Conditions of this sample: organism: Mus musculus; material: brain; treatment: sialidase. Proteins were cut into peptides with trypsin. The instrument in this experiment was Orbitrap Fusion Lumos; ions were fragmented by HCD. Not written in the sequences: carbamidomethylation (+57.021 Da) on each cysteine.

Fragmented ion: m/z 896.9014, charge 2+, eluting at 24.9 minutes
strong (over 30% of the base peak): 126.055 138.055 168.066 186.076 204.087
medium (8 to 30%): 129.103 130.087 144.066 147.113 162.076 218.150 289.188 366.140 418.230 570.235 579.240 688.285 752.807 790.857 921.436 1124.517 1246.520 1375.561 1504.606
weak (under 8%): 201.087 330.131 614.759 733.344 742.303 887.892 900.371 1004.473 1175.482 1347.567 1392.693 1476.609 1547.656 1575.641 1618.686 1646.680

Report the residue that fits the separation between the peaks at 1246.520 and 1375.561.
With a residue mass of 129.043, glutamate (E) matches the gap of 129.041.

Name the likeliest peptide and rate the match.
PDDREEGTSSTAEEAAK, probability 99%

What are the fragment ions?
790.86: y15++
218.15: y2+
147.11: y1+
129.10: y1-H2O+
289.19: y3+
1375.56: b13+
1504.61: b14+
130.09: y1-NH3+
688.29: b13++
1246.52: b12+
579.24: b11-H2O++
418.23: y4+
752.81: b14++
742.30: b6+
1575.64: b15+
1175.48: b11+
1646.68: b16+
614.76: b12-H2O++
733.34: y14++
900.37: b8+
1476.61: a14+
887.89: p-H2O++
1547.66: a15+
1618.69: a16+
330.13: internal-AEE
1347.57: a13+

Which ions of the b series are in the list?
b6, b8, b11, b12, b13, b14, b15 and b16.

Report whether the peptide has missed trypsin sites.
1, on the C-terminal side of R4.

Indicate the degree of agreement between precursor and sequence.
The computed m/z is 896.8952; the error is therefore +6.9 ppm.